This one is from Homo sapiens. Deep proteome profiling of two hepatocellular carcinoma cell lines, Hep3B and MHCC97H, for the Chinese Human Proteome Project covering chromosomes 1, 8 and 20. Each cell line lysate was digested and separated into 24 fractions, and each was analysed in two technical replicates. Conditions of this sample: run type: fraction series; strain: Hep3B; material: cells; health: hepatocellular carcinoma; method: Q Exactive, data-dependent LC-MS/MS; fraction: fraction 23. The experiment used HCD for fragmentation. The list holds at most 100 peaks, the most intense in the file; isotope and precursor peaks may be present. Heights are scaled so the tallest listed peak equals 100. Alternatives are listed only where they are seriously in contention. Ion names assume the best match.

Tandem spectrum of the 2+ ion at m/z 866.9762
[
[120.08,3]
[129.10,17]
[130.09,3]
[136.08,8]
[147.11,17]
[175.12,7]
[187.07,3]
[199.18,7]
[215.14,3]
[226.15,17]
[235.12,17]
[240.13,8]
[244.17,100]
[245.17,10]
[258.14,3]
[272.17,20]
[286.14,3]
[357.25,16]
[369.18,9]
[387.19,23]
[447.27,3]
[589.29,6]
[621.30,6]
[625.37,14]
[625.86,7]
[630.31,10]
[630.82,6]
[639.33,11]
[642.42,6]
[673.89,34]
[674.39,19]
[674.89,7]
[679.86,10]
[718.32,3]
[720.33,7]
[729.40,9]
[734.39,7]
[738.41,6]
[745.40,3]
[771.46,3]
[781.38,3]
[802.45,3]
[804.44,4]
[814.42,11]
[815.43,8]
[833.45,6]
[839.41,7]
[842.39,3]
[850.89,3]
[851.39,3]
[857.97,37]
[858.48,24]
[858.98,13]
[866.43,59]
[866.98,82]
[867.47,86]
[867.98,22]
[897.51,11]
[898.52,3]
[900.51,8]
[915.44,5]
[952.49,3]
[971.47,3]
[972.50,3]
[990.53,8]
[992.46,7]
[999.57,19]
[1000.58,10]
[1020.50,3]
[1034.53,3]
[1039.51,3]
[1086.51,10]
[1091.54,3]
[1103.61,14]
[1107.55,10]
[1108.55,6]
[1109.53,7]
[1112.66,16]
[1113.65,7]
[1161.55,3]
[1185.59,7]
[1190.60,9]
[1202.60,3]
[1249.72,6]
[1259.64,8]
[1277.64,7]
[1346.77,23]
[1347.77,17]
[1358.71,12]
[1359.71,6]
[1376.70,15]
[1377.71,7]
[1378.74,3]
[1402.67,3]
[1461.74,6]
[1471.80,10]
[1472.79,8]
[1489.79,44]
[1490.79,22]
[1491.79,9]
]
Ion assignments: 147.11: y1 +K, 244.17: y2 +P, 357.25: y3 +L, 642.42: y6 +VSV, 771.46: y7 +E, 900.51: y8 +E, 999.57: y9 +V, 1112.66: y10 +L, 1249.72: y11 +H, 625.37: y11^2, 1346.77: y12 +P, 673.89: y12^2, 738.41: y13^2 +E, 802.45: y14^2 +K, 258.14: b2 +EK, 387.19: b3 +E, 621.30: b5 +PH, 734.39: b6 +L, 833.45: b7 +V, 1091.54: b9 +EE, 1190.60: b10 +V, 1277.64: b11 +S, 639.33: b11^2, 1376.70: b12 +V, 1489.79: b13 +L, 745.40: b13^2, 129.10: y1-18, 130.09: y1-17, 226.15: y2-18, 729.40: y13-18^2, 240.13: b2-18, 369.18: b3-18, 1259.64: b11-18, 630.31: b11-18^2, 630.82: b11-17^2, 1358.71: b12-18, 679.86: b12-18^2, 1471.80: b13-18, 857.97: p-18^2, 866.98: p^2, 235.12: internal-PH, 245.17: y2 isotope, 625.86: y11^2 isotope, 674.39: y12^2 isotope, 674.89: y12^2 2nd isotope, 858.48: p-18^2 isotope, 858.98: p-18^2 2nd isotope, 867.47: p^2 isotope, 867.98: p^2 2nd isotope, 1000.58: y9 isotope, 1347.77: y12 isotope, 1359.71: b12-18 isotope, 1377.71: b12 isotope, 1490.79: b13 isotope, 1491.79: b13 2nd isotope
Best match: EKEPHLVEEVSVLPK, confident
PTMs: none
Elemental formula: C78H129N19O25
Calculated mass: 1731.9407 Da
Mass error: -1.6 ppm
Intensity explained: 74%
Backbone bonds with an ion: 14 of 14
Protein match: PDZ domain-containing protein 8 (PDZD8, Q8NEN9)
Protein positions: 812-826
Precursor neutral mass: 1731.938 Da
Order not shown by the fragments: none